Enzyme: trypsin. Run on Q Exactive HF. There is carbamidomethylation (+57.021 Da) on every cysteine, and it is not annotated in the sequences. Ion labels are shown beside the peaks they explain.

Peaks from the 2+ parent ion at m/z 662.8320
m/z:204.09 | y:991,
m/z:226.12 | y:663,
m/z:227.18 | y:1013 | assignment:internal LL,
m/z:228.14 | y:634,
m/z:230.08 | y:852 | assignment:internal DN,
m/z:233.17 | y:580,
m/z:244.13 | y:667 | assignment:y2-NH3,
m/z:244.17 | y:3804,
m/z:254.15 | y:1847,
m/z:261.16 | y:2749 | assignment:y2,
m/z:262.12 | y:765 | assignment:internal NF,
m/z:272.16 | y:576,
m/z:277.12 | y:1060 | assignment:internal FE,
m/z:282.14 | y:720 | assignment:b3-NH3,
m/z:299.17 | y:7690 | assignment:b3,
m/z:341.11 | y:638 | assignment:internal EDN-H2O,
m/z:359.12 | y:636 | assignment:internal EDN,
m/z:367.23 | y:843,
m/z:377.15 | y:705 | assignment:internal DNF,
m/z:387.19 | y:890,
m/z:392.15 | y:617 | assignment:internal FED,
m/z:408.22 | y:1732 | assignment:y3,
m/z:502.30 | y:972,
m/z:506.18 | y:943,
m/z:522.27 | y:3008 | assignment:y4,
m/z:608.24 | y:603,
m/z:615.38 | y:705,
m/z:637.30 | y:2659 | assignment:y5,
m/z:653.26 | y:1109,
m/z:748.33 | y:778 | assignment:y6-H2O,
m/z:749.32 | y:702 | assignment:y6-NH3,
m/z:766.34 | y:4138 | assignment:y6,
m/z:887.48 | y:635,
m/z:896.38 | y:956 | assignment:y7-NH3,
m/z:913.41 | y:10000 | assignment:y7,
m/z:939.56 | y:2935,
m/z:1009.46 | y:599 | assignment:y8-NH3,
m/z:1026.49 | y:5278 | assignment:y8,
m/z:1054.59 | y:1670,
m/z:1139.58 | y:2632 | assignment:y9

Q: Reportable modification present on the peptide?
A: Nope.

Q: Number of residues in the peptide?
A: 11 amino acid residues.

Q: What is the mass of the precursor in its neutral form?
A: 1323.649 Da, i.e. (m/z − 1.00728) × 2.

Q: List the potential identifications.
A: GQLLFEDNFNK (prob. 99%)

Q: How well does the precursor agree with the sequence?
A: Referenced to the computed m/z of 662.8302, the error is +2.7 ppm.

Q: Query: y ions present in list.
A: y2, y3, y4, y5, y6, y7, y8 and y9.

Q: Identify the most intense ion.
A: The m/z 913.41 peak is y7, meaning the last 7 residues (FEDNFNK), charge 1+.